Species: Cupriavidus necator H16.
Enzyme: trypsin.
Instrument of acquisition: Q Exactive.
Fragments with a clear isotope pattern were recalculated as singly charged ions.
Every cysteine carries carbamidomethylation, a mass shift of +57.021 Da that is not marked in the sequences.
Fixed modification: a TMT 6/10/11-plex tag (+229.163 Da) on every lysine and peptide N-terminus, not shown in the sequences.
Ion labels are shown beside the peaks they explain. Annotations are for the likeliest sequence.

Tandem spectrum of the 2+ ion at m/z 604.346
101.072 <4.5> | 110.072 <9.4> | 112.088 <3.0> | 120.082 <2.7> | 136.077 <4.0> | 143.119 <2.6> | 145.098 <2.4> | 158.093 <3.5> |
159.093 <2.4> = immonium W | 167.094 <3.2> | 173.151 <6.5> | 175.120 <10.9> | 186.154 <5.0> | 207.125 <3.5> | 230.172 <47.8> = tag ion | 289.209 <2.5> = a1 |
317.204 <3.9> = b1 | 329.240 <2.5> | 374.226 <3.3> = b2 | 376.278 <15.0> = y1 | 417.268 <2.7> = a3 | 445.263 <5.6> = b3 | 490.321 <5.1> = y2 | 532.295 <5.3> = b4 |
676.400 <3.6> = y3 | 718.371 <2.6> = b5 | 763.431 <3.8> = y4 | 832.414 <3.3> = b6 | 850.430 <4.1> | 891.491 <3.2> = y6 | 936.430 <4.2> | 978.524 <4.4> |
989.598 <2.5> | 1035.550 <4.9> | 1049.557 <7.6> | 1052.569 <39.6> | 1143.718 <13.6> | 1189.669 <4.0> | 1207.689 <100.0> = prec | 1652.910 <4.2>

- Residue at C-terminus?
  K = lysine.

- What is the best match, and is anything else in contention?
  1) SGASWNK (confidence 99%)

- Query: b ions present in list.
  b1, b2, b3, b4, b5 and b6.

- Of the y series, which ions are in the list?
  y1, y2, y3, y4 and y6.